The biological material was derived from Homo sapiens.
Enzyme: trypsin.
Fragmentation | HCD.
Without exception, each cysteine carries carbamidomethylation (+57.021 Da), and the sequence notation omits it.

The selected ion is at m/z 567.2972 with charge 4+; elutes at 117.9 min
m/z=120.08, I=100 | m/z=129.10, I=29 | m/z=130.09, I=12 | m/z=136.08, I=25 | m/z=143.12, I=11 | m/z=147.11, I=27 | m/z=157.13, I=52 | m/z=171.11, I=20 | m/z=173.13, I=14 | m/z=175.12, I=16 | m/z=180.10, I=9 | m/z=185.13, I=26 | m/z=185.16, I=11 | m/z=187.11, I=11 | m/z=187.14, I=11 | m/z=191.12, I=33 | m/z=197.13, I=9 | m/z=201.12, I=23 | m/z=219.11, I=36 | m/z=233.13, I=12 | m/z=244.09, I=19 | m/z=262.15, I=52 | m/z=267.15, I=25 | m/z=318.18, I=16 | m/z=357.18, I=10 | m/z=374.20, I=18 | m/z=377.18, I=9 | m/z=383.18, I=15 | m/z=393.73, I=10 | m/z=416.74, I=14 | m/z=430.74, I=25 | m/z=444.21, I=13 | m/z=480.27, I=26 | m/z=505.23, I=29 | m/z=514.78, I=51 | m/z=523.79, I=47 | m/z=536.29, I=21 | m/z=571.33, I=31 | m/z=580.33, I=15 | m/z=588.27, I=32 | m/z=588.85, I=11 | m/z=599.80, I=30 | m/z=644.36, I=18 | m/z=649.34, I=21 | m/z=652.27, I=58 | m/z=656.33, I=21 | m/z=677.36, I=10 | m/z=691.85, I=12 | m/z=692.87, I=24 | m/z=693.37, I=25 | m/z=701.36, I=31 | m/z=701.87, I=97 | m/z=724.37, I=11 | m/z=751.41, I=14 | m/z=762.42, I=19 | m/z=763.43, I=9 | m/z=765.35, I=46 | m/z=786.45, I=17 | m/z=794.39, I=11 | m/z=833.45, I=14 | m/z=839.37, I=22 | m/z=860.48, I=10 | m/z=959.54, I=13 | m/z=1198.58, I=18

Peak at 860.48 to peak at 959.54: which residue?
Gap of 99.06 observed, consistent with residue mass 99.07 for valine (V).

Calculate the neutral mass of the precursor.
2265.160 Da, obtained as 4 × (m/z − 1.00728).

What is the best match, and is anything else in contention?
#1 ELRHPNIVSLQDVLM[Oxidation]QDSR (99%)

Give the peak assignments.
ion	m/z
y1	175.12
y2	262.15
y3	377.18
y4	505.23
y5	652.27
y6	765.35
y6²⁺	383.18
b4	536.29
b6²⁺	374.20
b7	860.48
b7²⁺	430.74
b8	959.54
b8²⁺	480.27
b9²⁺	523.79
b10²⁺	580.33
b11²⁺	644.36
b12²⁺	701.87
b13²⁺	751.41
y5-CH4SO	588.27
y6-CH4SO	701.36
b3-H2O²⁺	191.12
b9-H2O²⁺	514.78
b10-H2O²⁺	571.33
b12-H2O²⁺	692.87
b12-NH3²⁺	693.37
internal SL-CO	173.13
internal VS	187.11
internal SL	201.12
internal QD	244.09
internal LQD	357.18
internal SLQD	444.21